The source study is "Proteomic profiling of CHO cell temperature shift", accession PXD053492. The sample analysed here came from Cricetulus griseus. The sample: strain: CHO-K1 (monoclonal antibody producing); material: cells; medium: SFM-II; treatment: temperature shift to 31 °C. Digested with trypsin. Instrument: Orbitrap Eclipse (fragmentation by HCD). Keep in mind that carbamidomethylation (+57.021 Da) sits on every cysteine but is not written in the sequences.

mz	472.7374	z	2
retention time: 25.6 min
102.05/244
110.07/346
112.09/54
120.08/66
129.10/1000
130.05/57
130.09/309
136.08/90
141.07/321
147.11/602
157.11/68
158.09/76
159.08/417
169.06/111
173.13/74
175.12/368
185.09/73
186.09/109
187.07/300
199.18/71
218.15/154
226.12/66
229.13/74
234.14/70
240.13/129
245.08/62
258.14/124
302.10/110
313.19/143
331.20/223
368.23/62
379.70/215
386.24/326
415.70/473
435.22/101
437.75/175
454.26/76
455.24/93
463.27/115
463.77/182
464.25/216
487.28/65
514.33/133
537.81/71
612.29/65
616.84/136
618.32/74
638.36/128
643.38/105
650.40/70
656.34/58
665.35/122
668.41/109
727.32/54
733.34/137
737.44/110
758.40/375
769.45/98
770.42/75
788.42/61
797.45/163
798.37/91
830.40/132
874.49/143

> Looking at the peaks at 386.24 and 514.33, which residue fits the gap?
Measured gap 128.09 versus residue mass 128.09: a match to lysine (K).

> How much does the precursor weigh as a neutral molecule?
Applying (m/z − 1.00728) × 2 yields 943.460 Da.

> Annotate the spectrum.
y1 +K (147.11) | y2 +A (218.15) | y4 +PA (386.24) | y5 +K (514.33) | y6 +E (643.38) | y7 +D (758.40) | y7++ (379.70) | b2 +GE (187.07) | b3 +D (302.10) | b7 (727.32) | y1-H2O (129.10) | y1-NH3 (130.09) | y4-H2O (368.23) | y6-H2O++ (313.19) | y8-H2O++ (435.22) | b2-H2O (169.06) | a2 (159.08) | int. PAA (240.13) | immonium E (102.05)

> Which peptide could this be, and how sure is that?
GEDEKPAAK, secure, 99%

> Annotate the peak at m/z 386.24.
The signal at m/z 386.24 is annotated y4: the last 4 residues (PAAK), charge 1+.

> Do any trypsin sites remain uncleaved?
The peptide contains none.

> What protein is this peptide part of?
Prefoldin subunit 2 (H671_5g13754, A0A061I4J0), residues 212 to 220 (not unique: other genes encoding it, 5).

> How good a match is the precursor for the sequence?
Since the calculated m/z is 472.7378, the error works out to -0.9 ppm.